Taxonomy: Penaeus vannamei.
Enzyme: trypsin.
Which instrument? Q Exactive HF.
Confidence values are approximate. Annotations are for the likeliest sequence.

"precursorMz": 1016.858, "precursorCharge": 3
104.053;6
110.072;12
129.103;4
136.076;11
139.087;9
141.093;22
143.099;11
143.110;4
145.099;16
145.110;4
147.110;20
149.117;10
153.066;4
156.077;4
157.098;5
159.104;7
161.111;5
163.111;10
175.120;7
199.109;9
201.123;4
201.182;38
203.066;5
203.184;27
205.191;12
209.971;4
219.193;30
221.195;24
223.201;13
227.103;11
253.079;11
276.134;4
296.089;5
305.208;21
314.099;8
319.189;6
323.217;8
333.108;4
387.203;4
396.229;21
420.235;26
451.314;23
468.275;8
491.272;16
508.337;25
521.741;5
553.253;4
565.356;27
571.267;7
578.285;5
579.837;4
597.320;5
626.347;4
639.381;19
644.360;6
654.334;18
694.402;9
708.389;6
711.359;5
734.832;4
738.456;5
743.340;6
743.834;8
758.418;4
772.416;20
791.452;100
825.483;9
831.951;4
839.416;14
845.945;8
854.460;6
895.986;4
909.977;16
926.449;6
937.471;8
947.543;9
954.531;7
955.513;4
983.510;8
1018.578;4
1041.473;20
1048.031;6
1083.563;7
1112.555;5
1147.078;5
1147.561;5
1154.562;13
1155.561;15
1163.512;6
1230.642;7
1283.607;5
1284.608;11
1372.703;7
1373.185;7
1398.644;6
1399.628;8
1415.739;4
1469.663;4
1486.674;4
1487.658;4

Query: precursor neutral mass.
3047.552 Da, found by subtracting 1.00728 from the m/z and multiplying the difference by 3.

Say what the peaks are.
451.314 -> y(1); 508.337 -> y(2); 639.381 -> y(3); 738.456 -> y(4); 825.483 -> y(5); 954.531 -> y(6); 1083.563 -> y(7); 1230.642 -> y(8); 468.275 -> b(1); 597.320 -> b(2); 579.837 -> b(4) 2+; 644.360 -> b(5) 2+; 1415.739 -> b(7); 708.389 -> b(7) 2+; 772.416 -> b(8) 2+; 845.945 -> b(9) 2+; 909.977 -> b(10) 2+; 983.510 -> b(11) 2+; 1048.031 -> b(12) 2+; 1112.555 -> b(13) 2+; 1147.078 -> b(14)-H2O 2+; 1147.561 -> b(14)-NH3 2+; 104.053 -> M immonium; 136.076 -> Y immonium

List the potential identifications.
{"(+304.21)-YEK(+304.21)EEGAQFQFEESVMGK(+304.21)": "firm"}

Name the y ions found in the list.
y1, y2, y3, y4, y5, y6, y7 and y8.

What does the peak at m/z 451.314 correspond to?
Identity of m/z 451.314: y(1) - the last residue (K), charge 1+.